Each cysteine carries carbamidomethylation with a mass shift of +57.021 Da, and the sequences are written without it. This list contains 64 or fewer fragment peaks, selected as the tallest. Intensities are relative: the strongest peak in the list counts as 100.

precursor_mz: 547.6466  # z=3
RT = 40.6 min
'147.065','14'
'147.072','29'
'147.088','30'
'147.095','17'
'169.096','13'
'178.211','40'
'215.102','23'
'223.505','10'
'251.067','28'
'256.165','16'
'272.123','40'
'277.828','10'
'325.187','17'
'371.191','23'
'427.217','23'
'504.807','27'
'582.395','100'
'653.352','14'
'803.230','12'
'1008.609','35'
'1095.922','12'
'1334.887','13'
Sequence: VDGVVYPLTDPPKLK (prob. 90%)
PTMs: none; Precursor mass error: -0.3 ppm; Intensity explained: 53%; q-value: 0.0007; From protein: UvrABC system protein A (uvrA, A0QYW4); Residues: 180-194; Protein's organism: Mycolicibacterium smegmatis; Order not fixed by the main ion series: V1-D2, V5-Y6, P7-D10, P11-K15
Annotated peaks:
ion	m/z
b2	215.102
internal GVV	256.165
b3	272.123
b4	371.191
internal PLTD	427.217
y9++	504.807
y5	582.395
y9	1008.609

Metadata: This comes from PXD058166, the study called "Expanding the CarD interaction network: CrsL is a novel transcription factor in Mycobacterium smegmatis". The sample derives from Mycolicibacterium smegmatis. Experimental condition: material: cells; genotype: wild type (untagged); time: exponential phase (6 h); medium: Middlebrook 7H9 with 0.2% glycerol and 0.05% Tween 80; extract: anti-FLAG immunoprecipitation eluate. The digestion used trypsin. Which instrument and fragmentation? Orbitrap Fusion Lumos and HCD.